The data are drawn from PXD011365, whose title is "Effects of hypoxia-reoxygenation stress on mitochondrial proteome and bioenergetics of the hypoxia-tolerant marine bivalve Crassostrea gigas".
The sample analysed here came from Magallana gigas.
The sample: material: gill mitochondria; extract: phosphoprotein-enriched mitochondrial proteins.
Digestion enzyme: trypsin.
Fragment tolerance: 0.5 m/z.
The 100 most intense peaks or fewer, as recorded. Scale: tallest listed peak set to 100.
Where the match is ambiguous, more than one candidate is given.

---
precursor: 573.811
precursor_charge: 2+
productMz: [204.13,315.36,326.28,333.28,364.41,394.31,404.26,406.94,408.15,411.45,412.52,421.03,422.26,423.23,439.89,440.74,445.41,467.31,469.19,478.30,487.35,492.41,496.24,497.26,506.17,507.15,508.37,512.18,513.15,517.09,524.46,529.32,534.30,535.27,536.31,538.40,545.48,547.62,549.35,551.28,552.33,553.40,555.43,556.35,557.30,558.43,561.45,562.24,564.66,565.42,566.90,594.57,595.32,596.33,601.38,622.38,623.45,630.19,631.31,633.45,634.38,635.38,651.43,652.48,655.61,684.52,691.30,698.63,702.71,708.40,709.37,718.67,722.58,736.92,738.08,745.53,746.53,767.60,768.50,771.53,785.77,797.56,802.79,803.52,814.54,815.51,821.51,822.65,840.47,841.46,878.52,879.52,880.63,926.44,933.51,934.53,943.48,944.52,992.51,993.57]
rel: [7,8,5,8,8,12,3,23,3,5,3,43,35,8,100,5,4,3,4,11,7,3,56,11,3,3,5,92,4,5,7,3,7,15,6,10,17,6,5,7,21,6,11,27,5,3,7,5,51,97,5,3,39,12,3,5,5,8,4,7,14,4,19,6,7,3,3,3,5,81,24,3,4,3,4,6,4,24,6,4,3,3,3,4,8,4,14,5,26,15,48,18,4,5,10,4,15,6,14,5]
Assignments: 204.13 -> y2; 333.28 -> y3; 439.89 -> y8++; 478.30 -> y4-H2O; 496.24 -> y4; 497.26 -> y4 M+1; 534.30 -> b6-H2O; 535.27 -> b6-NH3; 536.31 -> b6-NH3 M+1; 545.48 -> y10++; 552.33 -> b6; 553.40 -> b6 M+1; 564.66 -> precursor-H2O++; 595.32 -> y5; 596.33 -> y5 M+1; 633.45 -> b7-H2O; 634.38 -> b7-NH3; 635.38 -> b7-NH3 M+1; 651.43 -> b7; 652.48 -> b7 M+1; 708.40 -> y6; 709.37 -> y6 M+1; 803.52 -> y7-H2O; 814.54 -> b8; 815.51 -> b8 M+1; 821.51 -> y7; 822.65 -> y7 M+1; 878.52 -> y8; 879.52 -> y8 M+1; 926.44 -> b9-NH3; 943.48 -> b9; 944.52 -> b9 M+1; 992.51 -> y9; 993.57 -> y9 M+1
Proposed peptides:
1) GPNGLLVYEGK	0.99
Molecular formula: C52H83N13O16 | Monoisotopic mass: 1145.6081 Da | Bond coverage: 9 of 10 | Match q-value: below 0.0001 | Precursor neutral mass: 1145.607 Da | Residues the ladder does not order: G10-K11